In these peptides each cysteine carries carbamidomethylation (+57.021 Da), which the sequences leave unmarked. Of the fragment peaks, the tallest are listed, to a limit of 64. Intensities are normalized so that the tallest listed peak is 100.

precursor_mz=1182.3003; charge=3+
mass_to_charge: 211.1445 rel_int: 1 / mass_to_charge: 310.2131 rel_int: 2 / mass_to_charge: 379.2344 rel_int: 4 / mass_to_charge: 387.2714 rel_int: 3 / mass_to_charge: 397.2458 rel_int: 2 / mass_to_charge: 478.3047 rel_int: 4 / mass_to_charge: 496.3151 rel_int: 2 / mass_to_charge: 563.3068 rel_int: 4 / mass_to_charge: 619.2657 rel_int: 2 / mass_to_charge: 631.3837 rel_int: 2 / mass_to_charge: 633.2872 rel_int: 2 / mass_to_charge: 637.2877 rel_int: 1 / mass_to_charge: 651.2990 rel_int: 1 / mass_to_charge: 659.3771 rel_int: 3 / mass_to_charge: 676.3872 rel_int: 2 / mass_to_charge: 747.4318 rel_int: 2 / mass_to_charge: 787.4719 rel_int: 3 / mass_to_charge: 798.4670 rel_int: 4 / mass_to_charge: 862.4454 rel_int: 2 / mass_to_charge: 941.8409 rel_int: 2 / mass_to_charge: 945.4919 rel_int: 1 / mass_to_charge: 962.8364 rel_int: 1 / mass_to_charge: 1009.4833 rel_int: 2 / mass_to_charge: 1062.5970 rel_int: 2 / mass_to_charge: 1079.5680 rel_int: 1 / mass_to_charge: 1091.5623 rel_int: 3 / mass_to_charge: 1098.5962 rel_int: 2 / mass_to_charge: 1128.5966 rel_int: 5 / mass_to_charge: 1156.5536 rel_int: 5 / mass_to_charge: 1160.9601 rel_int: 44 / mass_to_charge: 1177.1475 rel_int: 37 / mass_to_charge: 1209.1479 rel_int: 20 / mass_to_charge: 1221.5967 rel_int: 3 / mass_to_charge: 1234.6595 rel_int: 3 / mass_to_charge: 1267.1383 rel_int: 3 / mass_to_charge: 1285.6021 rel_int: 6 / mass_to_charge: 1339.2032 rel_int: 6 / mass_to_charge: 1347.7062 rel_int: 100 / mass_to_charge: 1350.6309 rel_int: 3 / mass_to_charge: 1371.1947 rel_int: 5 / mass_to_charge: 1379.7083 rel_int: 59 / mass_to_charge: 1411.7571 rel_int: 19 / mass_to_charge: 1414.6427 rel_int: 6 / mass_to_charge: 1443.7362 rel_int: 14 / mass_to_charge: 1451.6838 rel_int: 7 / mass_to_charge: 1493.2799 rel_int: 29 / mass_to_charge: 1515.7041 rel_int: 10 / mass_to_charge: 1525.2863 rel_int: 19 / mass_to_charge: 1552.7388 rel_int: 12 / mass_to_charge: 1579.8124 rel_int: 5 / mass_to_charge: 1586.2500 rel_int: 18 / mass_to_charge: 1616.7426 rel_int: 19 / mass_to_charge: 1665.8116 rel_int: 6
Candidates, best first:
1. PLVSVYKPEDGTASGTSLM(ox)PSVFLSPLRPDLVR (90%)
Calculated monoisotopic mass: 3543.8647 Da
Matched intensity: 67%
Bonds covered: 9 of 32
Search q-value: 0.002
Measured neutral mass: 3543.879 Da
Order not fixed by the main ion series: P1-L2, P8-D10, G11-M19, P20-D30, L31-R33
Fragment assignments: {"387.2714": "y3", "798.4670": "y14^2+", "1209.1479": "y23^2+", "1379.7083": "y26^2+", "1525.2863": "y28^2+", "211.1445": "b2", "310.2131": "b3", "397.2458": "b4", "496.3151": "b5", "659.3771": "b6", "787.4719": "b7", "1128.5966": "b10", "1579.8124": "b30^2+", "1177.1475": "y23-CH4SO^2+", "1347.7062": "y26-CH4SO^2+", "1371.1947": "y26-NH3^2+", "1493.2799": "y28-CH4SO^2+", "379.2344": "b4-H2O", "478.3047": "b5-H2O", "631.3837": "a6", "1160.9601": "prec-CH4SO^3+"}

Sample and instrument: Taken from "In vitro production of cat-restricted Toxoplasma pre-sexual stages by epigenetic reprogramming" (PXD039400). The study covers Homo sapiens and Toxoplasma gondii RH. Digestion protease: trypsin. Mass spectrometer: Q Exactive HF.